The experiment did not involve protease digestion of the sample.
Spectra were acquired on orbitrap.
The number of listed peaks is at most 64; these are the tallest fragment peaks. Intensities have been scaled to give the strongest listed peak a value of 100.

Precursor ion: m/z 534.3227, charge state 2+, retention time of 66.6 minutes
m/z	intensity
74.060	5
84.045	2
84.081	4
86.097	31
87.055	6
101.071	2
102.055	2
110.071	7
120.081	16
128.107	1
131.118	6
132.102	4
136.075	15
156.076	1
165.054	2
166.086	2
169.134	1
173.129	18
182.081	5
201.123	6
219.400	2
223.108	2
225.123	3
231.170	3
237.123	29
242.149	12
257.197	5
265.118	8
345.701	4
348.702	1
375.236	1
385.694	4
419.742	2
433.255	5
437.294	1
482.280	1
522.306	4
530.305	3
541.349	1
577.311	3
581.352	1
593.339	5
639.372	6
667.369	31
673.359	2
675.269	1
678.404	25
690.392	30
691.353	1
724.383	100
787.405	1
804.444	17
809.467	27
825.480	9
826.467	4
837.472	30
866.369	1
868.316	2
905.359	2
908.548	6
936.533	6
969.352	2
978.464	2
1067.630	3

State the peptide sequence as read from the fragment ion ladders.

The precursor, m/z 534.3227 with charge state 2+, has neutral mass 1066.631 Da.

The b series goes from the N-terminus, and its starting value is a proton (1.007):
b 433.255: +432.248 = a stretch of undetermined residues
b 530.305: +97.050 = P
b 667.369: +137.064 = H
b 724.383: +57.014 = G
b 837.472: +113.089 = L/I
b 936.533: +99.061 = V
Last b ion to MH+ minus water: 113.09 = L/I

These singly charged ions give only part of the sequence: {432.248}PHGLVL. Each L may be isoleucine.

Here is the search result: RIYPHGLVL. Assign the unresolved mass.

The gap of 432.248 is RIY, calculated 432.249.
Whole peptide: calculated 1066.629 Da, measured 1066.631.

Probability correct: 0.99
Annotated peaks: L/I immonium (86.097), H immonium (110.071), y1 (132.102), Y immonium (136.075), y2 (231.170), b3 (433.255), b4 (530.305), a5 (639.372), b5 (667.369), b6 (724.383), b7 (837.472), a8 (908.548), b8 (936.533), precursor (1067.630)
Probable second peptide in the scan: TYNPAFSRL, 2+, precursor 534.78. Ions: b2 (265.118), y3 (375.236), y4 (522.306), y5 (593.339), y6 (690.392)